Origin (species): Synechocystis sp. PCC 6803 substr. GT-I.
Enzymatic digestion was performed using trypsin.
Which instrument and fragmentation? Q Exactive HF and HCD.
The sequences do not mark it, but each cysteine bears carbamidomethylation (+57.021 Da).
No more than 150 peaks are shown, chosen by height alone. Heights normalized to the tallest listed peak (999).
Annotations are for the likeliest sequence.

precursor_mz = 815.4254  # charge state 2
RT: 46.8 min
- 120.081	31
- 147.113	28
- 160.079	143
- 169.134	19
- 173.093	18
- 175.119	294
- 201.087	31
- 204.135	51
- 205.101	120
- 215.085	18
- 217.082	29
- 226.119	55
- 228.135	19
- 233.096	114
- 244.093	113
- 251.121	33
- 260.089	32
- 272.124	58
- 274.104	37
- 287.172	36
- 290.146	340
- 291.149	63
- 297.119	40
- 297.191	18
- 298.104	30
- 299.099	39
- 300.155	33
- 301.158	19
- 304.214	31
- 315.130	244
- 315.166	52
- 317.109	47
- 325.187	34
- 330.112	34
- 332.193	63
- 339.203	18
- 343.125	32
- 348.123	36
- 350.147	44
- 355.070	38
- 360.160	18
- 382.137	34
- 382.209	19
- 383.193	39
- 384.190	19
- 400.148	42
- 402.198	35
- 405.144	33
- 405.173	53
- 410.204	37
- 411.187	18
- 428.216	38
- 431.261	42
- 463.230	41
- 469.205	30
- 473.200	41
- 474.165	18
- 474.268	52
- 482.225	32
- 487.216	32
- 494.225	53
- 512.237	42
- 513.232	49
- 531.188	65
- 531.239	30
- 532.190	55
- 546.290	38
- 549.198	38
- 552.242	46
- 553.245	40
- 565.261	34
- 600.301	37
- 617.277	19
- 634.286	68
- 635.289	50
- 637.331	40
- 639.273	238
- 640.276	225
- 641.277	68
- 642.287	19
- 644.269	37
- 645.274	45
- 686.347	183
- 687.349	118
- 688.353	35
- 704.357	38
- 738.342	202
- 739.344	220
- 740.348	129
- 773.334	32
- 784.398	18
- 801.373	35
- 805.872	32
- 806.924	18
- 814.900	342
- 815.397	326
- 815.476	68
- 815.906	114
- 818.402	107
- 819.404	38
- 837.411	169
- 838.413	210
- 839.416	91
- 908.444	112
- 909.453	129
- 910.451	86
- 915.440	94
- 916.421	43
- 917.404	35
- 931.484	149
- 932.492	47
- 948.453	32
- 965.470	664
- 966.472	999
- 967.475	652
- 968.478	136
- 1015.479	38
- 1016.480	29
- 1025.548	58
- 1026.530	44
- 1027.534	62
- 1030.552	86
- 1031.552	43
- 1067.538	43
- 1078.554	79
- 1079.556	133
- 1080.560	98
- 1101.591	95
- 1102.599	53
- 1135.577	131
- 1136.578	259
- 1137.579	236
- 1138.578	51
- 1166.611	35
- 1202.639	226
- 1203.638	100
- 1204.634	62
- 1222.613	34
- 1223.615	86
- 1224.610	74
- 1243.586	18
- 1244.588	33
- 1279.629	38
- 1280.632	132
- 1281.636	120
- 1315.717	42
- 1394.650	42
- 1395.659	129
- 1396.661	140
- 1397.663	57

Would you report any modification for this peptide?
The answer is no.

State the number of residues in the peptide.
16 residues long.

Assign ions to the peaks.
147.113 y1, 204.135 y2, 244.093 b2, 274.104 internal-SAD, 297.119 b3-H2O, 298.104 b3-NH3, 300.155 internal-DAI, 315.130 b3, 315.166 y3-NH3, 332.193 y3, 410.204 b4-H2O, 411.187 b4-NH3, 428.216 b4, 431.261 y4, 512.237 b5-NH3, 546.290 y5, 600.301 b6, 686.347 y7-H2O, 687.349 y7-H2O iso1, 688.353 y7-H2O iso2, 704.357 y7, 801.373 y8-NH3, 818.402 y8, 819.404 y8 iso1, 931.484 y9, 932.492 y9 iso1, 1030.552 y10, 1031.552 y10 iso1, 1067.538 b11-NH3, 1101.591 y11, 1102.599 y11 iso1, 1202.639 y12, 1203.638 y12 iso1, 1204.634 y12 iso2, 1315.717 y13

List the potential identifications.
QDAITAVINSADVQGK
Estimated probability: 99%
Competing matches: none in contention

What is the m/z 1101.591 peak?
The m/z 1101.591 peak is y11, meaning the last 11 residues (AVINSADVQGK), charge 1+.

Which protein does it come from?
Allophycocyanin beta chain (apcB, Q01952), residues 2 to 17.

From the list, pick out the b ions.
b2, b3, b4 and b6.

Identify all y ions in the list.
y1, y2, y3, y4, y5, y7, y8, y9, y10, y11, y12 and y13.